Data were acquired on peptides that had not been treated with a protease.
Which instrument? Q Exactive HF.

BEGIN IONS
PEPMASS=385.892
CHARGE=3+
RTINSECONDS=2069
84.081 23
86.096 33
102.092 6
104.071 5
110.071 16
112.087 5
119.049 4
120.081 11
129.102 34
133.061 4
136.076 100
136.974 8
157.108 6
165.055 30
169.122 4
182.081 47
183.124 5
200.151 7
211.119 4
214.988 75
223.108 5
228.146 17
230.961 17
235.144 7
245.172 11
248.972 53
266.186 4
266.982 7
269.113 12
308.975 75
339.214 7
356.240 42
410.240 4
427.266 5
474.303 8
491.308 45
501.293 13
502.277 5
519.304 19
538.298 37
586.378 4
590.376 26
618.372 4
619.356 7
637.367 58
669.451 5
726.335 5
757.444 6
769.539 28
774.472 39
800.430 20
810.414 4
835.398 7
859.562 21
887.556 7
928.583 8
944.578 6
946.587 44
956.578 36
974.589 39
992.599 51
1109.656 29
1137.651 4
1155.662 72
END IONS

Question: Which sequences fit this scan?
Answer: RAKYVRLSY [99%]

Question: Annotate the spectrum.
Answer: {"84.081": "immonium K-NH3", "86.096": "immonium L/I", "112.087": "immonium R-NH3", "136.076": "immonium Y", "182.081": "y1", "200.151": "a2", "211.119": "b2-NH3", "228.146": "b2", "269.113": "y2", "339.214": "b3-NH3", "356.240": "b3", "491.308": "a4", "501.293": "b4-H2O", "502.277": "b4-NH3", "519.304": "b4", "538.298": "y4", "590.376": "a5", "618.372": "b5", "619.356": "y5-H2O", "637.367": "y5", "757.444": "b6-NH3", "774.472": "b6", "800.430": "y6", "859.562": "a7", "887.556": "b7", "956.578": "b8-H2O", "974.589": "b8", "1155.662": "parent"}

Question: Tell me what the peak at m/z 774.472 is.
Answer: mz=774.472; ion=b6; description=the first 6 residues (RAKYVR), charge 1+

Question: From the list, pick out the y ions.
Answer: y1, y2, y4, y5 and y6.

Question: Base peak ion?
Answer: Ion immonium Y is the peak at m/z 136.076: the immonium ion of tyrosine.

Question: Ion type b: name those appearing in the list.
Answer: b2, b3, b4, b5, b6, b7 and b8.